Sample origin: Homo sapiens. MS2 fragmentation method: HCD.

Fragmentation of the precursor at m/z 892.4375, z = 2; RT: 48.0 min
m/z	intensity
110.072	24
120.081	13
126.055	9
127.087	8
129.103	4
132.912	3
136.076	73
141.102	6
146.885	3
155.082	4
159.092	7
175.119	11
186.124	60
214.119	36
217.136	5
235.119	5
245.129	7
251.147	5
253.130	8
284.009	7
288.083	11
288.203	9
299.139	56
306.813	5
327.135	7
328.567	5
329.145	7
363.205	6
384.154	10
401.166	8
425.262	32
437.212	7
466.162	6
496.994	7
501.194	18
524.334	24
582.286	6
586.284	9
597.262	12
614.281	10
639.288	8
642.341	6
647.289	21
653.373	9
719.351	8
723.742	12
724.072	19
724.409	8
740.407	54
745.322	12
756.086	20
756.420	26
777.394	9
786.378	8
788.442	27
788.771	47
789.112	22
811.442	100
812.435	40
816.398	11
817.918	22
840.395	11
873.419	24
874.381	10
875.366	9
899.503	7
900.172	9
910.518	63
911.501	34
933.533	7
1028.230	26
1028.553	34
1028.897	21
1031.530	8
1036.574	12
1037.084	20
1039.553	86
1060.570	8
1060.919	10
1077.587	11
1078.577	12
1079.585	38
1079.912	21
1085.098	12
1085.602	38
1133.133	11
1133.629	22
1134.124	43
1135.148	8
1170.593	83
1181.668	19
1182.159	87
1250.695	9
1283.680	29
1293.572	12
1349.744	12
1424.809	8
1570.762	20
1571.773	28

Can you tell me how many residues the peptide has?
It has 16 residues.

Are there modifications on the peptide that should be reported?
Modifications to report: none.

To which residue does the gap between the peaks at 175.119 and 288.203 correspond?
For a gap of 113.084, the match is leucine or isoleucine (L/I), with residue mass 113.084.

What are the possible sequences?
NVDGDLMEVASEVHIR
Match probability: 99%

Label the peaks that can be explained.
imm H: 110.072
y1: 175.119
a2: 186.124
b2: 214.119
int DGD: 288.083
y2: 288.203
b3: 329.145
int DGDL: 401.166
y3: 425.262
b5: 501.194
y4: 524.334
a6: 586.284
b6: 614.281
y11^2: 642.341
y5: 653.373
y6: 740.407
b7: 745.322
y7: 811.442
y8: 910.518
y9: 1039.553
y10: 1170.593
y11: 1283.680
y14: 1570.762
y14+i: 1571.773

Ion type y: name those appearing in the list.
y1, y2, y3, y4, y5, y6, y7, y8, y9, y10, y11 and y14.